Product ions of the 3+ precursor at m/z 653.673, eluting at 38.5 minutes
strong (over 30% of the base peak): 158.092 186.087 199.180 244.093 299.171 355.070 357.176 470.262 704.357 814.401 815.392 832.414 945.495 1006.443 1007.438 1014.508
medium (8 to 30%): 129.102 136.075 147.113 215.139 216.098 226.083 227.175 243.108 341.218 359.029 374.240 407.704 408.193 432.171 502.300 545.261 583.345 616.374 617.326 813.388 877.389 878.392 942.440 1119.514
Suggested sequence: IINQ[Deamidated]ISTNEIQSDQNLK - 85%; else IIN[Deamidated]QISTNEIQSDQNLK - 10%
The peaks do not settle the modification site.
Modifications: deamidation on Q4
Share of listed intensity explained: 63%
Organism: Homo sapiens
Measured neutral mass: 1957.997 Da
What each peak is (best match):
m/z 129.102: y(1)-H2O
m/z 147.113: y(1)
m/z 199.180: a(2)
m/z 216.098: internal-TN
m/z 227.175: b(2)
m/z 243.108: internal-QN
m/z 244.093: internal-NQ[Deamidated]
m/z 341.218: b(3)
m/z 357.176: internal-INQ[Deamidated]
m/z 374.240: y(3)
m/z 407.704: y(7)-H2O++
m/z 432.171: internal-STNE
m/z 470.262: b(4)
m/z 502.300: y(4)
m/z 583.345: b(5)
m/z 617.326: y(5)
m/z 704.357: y(6)
m/z 814.401: y(7)-H2O
m/z 815.392: y(7)-NH3
m/z 832.414: y(7)
m/z 945.495: y(8)
m/z 1014.508: b(9)

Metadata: Sample: Homo sapiens. Proteins were digested with trypsin. Fragmentation: HCD.